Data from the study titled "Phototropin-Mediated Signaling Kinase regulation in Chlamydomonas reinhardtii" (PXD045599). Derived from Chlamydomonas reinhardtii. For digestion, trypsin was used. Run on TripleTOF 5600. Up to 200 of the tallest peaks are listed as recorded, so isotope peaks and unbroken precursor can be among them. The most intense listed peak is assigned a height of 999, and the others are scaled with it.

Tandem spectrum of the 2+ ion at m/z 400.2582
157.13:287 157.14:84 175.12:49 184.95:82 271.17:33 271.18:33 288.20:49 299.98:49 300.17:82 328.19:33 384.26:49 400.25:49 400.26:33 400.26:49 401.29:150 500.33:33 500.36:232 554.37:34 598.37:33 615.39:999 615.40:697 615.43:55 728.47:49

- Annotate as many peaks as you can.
  175.12 y(1) +R
288.20 y(2) +L
500.36 y(4) +VL
615.39 y(5) +D
728.47 y(6) +L
271.18 y(2)-17
384.26 y(3)-17
598.37 y(5)-17
157.13 a(2)
400.26 parent^2
328.19 internal LDV

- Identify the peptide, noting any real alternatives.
  ALDVLLR (98%)

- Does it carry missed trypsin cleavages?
  Count: 0.